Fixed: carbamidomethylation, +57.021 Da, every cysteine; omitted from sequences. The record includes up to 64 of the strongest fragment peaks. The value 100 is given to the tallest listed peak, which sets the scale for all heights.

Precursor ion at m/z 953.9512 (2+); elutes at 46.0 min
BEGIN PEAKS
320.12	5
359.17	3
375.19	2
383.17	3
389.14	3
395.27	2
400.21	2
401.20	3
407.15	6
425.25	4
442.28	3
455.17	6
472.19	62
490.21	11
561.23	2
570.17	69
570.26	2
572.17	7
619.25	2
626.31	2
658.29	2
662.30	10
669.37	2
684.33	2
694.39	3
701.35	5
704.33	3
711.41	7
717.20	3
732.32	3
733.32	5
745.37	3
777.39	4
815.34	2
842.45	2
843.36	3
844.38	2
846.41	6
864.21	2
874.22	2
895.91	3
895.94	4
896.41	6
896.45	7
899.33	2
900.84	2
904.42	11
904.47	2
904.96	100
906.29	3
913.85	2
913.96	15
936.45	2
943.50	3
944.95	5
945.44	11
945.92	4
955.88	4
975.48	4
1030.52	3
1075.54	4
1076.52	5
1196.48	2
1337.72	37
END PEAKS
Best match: RMS[Phospho]DPPLSTMPTAPGLR
Match probability: 90%
Other candidates: nothing close
PTMs: phosphorylation on S3 | Error: +1.9 ppm | Species: Homo sapiens | Observed mass: 1905.888 Da | Order not shown by the fragments: R1-D4, P5-S8, P11-A13, P14-R17
Ions assigned: 425.25 y4-NH3, 442.28 y4, 472.19 b4-H3PO4, 570.17 b4, 669.37 y13 2+, 684.33 b13-H3PO4 2+, 694.39 y7-NH3, 711.41 y7, 842.45 y8, 904.96 p-H3PO4 2+, 943.50 y9, 944.95 p-H2O 2+, 945.44 p-NH3 2+, 1196.48 b10, 1337.72 y13

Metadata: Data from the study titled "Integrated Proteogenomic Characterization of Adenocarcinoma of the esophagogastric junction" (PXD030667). Sample from Homo sapiens. The sample was digested using trypsin. MS used: autoflex.